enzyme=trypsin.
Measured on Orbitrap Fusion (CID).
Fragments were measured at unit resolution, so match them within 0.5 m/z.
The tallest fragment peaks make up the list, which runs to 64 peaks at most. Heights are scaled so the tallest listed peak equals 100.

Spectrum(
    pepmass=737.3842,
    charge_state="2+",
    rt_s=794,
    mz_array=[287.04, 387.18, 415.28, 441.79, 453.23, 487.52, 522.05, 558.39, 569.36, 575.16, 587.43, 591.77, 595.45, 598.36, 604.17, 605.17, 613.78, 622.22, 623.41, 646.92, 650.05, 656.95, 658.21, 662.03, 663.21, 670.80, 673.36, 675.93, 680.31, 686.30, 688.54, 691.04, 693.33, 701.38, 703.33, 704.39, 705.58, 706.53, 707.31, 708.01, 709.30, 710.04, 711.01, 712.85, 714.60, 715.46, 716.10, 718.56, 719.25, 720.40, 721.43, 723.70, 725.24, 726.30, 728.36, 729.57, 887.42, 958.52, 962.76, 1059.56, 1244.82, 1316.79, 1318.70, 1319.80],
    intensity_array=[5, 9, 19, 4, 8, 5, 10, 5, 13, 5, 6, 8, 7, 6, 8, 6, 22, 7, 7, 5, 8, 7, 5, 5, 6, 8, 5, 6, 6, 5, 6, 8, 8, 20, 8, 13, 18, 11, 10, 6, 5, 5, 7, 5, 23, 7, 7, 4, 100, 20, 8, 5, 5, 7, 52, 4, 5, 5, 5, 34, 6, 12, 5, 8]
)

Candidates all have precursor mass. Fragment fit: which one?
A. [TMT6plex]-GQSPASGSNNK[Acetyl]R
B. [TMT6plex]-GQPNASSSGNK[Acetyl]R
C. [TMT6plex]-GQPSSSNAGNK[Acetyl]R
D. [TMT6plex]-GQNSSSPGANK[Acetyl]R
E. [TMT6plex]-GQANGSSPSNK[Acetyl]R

[TMT6plex]-GQPSSSNAGNK[Acetyl]R (C). Number of matched b and y ions: 5 for A, 6 for B, 10 for C, 7 for D and 5 for E.

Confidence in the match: 0.99
Peaks accounted for:
- b_1, 287.04
- a_2, 387.18
- b_2, 415.28
- y_5-H2O, 569.36
- y_5, 587.43
- b_5, 686.30
- y_6, 701.38
- parent-H2O(2+), 728.36
- b_7, 887.42
- b_8, 958.52
- y_10, 1059.56